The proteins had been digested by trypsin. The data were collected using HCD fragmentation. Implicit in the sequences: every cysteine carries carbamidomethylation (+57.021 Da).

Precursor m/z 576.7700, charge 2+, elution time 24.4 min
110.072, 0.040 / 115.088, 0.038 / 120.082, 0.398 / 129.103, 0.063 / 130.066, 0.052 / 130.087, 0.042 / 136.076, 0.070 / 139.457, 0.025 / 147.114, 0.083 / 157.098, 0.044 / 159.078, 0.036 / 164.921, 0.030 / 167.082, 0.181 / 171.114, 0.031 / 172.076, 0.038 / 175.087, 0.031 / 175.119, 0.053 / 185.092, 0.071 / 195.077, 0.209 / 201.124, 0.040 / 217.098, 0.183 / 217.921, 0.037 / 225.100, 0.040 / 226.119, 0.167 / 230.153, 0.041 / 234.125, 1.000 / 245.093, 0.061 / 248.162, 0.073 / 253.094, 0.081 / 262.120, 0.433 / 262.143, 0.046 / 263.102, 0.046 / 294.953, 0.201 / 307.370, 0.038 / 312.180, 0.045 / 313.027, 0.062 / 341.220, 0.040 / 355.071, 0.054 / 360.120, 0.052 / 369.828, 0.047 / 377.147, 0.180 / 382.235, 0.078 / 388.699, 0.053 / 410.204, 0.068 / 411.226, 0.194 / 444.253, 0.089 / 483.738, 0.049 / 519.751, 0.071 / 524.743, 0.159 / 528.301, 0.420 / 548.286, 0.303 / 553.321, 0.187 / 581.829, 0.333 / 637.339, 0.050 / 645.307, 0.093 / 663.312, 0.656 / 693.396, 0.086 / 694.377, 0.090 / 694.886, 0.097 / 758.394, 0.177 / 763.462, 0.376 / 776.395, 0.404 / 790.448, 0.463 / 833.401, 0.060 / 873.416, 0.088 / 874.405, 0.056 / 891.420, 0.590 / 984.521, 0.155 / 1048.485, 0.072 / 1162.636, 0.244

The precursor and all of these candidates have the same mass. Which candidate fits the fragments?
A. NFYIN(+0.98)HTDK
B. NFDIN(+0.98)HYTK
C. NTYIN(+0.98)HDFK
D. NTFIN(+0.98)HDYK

Answer: B

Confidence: 0.99
Ions assigned:
imm(H)	110.072
imm(F)	120.082
y1-H2O	129.103
y1-NH3	130.087
imm(Y)	136.076
y1	147.114
internal N(+0.98)H-CO	225.100
y2-H2O	230.153
a2	234.125
b2-NH3	245.093
y2	248.162
internal N(+0.98)H	253.094
b2	262.120
internal FD	263.102
b3-NH3	360.120
b3	377.147
y6(2+)	388.699
y3	411.226
y8(2+)	519.751
y4	548.286
y5-H2O	645.307
y5	663.312
y6-H2O	758.394
y6	776.395
y7-H2O	873.416
y7-NH3	874.405
y7	891.420